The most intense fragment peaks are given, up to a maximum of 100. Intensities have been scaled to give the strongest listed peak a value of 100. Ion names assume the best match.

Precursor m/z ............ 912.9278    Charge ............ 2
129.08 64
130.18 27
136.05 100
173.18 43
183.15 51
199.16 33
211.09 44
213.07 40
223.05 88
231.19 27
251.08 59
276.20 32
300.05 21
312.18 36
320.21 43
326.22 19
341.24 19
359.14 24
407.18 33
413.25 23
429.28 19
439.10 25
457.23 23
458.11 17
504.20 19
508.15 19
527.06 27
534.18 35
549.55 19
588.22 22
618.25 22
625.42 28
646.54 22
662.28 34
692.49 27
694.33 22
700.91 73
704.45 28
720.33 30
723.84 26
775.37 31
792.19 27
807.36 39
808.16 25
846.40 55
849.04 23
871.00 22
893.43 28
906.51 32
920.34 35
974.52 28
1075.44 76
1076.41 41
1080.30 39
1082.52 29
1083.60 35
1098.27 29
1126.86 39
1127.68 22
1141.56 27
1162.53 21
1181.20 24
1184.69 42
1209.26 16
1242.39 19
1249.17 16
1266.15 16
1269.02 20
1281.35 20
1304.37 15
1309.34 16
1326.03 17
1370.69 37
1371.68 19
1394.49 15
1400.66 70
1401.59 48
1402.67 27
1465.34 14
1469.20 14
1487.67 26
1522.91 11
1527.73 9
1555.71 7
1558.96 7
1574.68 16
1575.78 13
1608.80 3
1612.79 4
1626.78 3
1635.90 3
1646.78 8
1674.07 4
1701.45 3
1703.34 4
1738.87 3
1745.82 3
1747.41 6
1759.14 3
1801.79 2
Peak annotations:
- y2, 276.20
- y4, 534.18
- y5, 662.28
- y6, 775.37
- y7, 846.40
- y8, 974.52
- y9, 1075.44
- y12, 1400.66
- y12²⁺, 700.91
- y13, 1487.67
- y14, 1574.68
- b2, 251.08
- y1-H2O, 129.08
- b4-H2O, 407.18
- b5-H2O, 504.20
- a2, 223.05
- immonium Y, 136.05
- y9 13C, 1076.41
- y12 13C, 1401.59
- y14 13C, 1575.78
Putative peptide: SYSSPDITQALQEEEK, 99%
Modified residues: none
Elemental formula: C77H121N19O32
Mass error: -0.8 ppm
Bond coverage: 10 of 15
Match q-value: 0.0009
Source protein: Ubiquitin carboxyl-terminal hydrolase 8 (Usp8, Q80U87)
Location: 678-693
Taxon: Mus musculus
Order not shown by the fragments: S1-Y2, P5-I7, E15-K16

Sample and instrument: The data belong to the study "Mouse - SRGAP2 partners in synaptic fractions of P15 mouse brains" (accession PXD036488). Sample origin: Mus musculus. Conditions of this sample: strain: Swiss; material: brain synaptic membrane fraction; time: postnatal day 15; extract: co-immunoprecipitation, on-bead tryptic digest. The protease here was trypsin. For these measurements the instrument was Orbitrap Fusion and fragmentation was done by HCD. The fragment scans are low resolution (about ±0.5 m/z).